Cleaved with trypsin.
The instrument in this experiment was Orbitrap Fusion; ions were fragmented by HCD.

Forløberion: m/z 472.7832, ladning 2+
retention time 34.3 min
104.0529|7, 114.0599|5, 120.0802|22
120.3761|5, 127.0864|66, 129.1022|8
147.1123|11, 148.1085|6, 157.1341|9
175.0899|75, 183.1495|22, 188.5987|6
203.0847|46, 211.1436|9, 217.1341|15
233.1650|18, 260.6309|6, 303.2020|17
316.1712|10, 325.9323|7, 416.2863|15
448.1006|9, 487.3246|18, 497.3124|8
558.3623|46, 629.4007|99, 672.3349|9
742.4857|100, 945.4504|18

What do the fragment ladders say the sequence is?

The precursor has m/z 472.7832 and charge 2+, which gives a neutral mass of 943.552 Da.

y ions: C-terminus first, starting mass water plus a proton (19.018):
y1 147.1123: +128.0945 = K
y? 303.2020: +156.0897 = a gap consistent with R, or G + V
y? 416.2863: +113.0843 = L/I
y? 487.3246: +71.0383 = A
y? 558.3623: +71.0377 = A
y? 629.4007: +71.0384 = A
y? 742.4857: +113.0850 = L/I
Last y ion to whole peptide (MH+): 202.07 = a gap consistent with A + M, or D + S

Here is the b series, read from the N-terminus and starting from a proton (1.007):
b2 203.0847: +202.0774 = a gap consistent with A + M, or D + S, or T + T
b3 316.1712: +113.0865 = L/I

From these steps alone: {202.0774}LAAAL{156.0897}K. Read L as L or I.

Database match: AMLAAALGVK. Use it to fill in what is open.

AM accounts for the 202.0774 gap (calc. 202.078).
GV accounts for the 156.0897 gap (calc. 156.090).
Total: 943.552 Da calculated, 943.552 Da from the precursor.

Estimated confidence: very high
Ions assigned: 104.05 = Imm-M, 129.10 = y1-H2O, 147.11 = y1, 175.09 = a2, 203.08 = b2, 303.20 = y3, 316.17 = b3, 416.29 = y4, 487.32 = y5, 558.36 = y6, 629.40 = y7, 742.49 = y8